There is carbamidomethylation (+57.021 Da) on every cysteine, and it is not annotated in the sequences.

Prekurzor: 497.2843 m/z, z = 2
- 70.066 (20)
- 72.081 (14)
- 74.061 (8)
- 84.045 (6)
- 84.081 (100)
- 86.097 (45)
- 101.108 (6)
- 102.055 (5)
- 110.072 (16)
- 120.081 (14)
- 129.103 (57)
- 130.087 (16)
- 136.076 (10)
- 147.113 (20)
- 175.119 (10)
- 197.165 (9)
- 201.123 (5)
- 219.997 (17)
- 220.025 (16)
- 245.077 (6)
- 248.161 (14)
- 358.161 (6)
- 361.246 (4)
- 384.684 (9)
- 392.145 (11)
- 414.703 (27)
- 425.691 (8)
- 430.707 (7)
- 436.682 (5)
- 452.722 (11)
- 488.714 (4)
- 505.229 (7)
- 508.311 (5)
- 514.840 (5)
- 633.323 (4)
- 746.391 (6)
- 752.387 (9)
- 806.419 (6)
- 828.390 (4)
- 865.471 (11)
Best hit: KLDEFLTK
P(correct): 99%
Competing matches: -
PTMs: none
Chemical formula: C46H76N10O14
Precursor error: -0.2 ppm
Cleavages seen: 6 of 7
Neutral mass: 992.554 Da
Order not fixed by the main ion series: D3-E4
Ions assigned: 74.061: imm T, 84.045: imm E-H2O, 84.081: imm K-NH3, 86.097: imm L/I, 101.108: a(1)+, 102.055: imm E, 120.081: imm F, 129.103: y(1)-H2O+, 130.087: y(1)-NH3+, 147.113: y(1)+, 248.161: y(2)+, 358.161: LDE internal, 361.246: y(3)+, 392.145: DEF internal, 505.229: LDEF internal, 508.311: y(4)+, 633.323: b(5)+, 752.387: y(6)+, 865.471: y(7)+

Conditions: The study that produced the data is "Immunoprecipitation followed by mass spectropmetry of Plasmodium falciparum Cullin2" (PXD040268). organism=Plasmodium falciparum 3D7. Sample conditions: material: asexual blood-stage parasites (saponin-isolated); genotype: PfCullin-2-cDDHA knock-in (HA-tagged); treatment: bait PfCullin-2-HA; extract: anti-HA immunoprecipitate. The peptides result from digestion with trypsin. Acquisition details: instrument Q Exactive HF, fragmentation HCD.